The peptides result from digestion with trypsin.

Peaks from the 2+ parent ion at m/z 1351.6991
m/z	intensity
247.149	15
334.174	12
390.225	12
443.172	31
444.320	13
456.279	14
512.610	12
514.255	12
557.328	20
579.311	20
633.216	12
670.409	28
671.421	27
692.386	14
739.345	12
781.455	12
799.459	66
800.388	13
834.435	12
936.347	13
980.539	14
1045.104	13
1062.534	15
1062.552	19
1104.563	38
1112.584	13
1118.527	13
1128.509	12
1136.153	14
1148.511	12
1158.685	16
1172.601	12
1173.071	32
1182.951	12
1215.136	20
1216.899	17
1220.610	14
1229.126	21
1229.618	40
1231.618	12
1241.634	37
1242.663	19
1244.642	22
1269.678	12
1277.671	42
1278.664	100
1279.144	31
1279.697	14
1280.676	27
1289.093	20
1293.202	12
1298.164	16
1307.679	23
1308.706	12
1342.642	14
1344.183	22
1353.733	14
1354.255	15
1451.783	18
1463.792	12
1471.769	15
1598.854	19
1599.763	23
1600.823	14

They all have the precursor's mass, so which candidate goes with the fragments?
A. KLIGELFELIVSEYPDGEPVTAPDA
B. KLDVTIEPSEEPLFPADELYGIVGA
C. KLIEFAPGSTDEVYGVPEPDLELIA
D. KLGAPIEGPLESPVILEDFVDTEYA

Answer: B
Counting the matched b and y ions gives 0 for A, 15 for B, 1 for C and 0 for D.

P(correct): 99%
Interpreted peaks: 334.174 (internal LYG) | 456.279 (b4) | 557.328 (b5) | 579.311 (y6) | 670.409 (b6) | 692.386 (y7) | 781.455 (b7-18) | 799.459 (b7) | 1062.534 (b19(2+)) | 1104.563 (y11) | 1112.584 (b10) | 1172.601 (b21(2+)) | 1220.610 (b22-17(2+)) | 1229.126 (b22(2+)) | 1229.618 (b22(2+) isotope) | 1241.634 (b11) | 1269.678 (b23-18(2+)) | 1278.664 (b23(2+)) | 1298.164 (b24-18(2+)) | 1451.783 (b13) | 1598.854 (b14)